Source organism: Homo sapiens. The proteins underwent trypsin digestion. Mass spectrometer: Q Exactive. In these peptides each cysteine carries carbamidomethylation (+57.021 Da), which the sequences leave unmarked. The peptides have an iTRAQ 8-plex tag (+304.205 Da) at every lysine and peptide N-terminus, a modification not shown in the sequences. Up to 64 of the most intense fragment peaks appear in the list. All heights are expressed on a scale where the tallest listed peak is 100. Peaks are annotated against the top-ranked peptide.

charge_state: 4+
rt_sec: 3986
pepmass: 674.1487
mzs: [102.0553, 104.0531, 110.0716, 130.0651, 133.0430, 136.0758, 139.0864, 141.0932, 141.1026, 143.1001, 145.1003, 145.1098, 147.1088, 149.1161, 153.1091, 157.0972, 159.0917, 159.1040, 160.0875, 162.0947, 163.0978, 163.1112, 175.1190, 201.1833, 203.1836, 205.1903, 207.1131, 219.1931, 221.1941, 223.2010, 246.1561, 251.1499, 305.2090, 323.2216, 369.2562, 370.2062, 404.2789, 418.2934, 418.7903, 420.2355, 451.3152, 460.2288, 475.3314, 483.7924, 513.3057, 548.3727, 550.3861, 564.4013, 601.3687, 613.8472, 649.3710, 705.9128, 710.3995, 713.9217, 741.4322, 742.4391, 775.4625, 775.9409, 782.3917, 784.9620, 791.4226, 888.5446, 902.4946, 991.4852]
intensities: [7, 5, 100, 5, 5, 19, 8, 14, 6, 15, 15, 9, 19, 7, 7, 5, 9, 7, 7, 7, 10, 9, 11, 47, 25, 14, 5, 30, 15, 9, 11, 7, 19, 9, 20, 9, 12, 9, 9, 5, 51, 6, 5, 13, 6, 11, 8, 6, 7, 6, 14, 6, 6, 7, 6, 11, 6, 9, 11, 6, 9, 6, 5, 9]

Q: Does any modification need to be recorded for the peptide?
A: The answer is no.

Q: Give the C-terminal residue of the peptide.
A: Lysine (K).

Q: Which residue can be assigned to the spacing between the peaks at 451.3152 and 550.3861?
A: With a residue mass of 99.0684, valine (V) matches the gap of 99.0709.

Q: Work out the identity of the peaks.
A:
451.3152,y1+ +K
550.3861,y2+ +V
369.2562,b1++ +K
483.7924,b3++ +ND
613.8472,b5++ +PY
649.3710,b6++ +A
705.9128,b7++ +L
741.4322,b8++ +A
784.9620,b9++ +S
775.9409,b9-H2O++
102.0553,Imm-E
136.0758,Imm-Y

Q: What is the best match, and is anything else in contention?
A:
1. KNDPYALASLVSFEVK (confidence 0.99)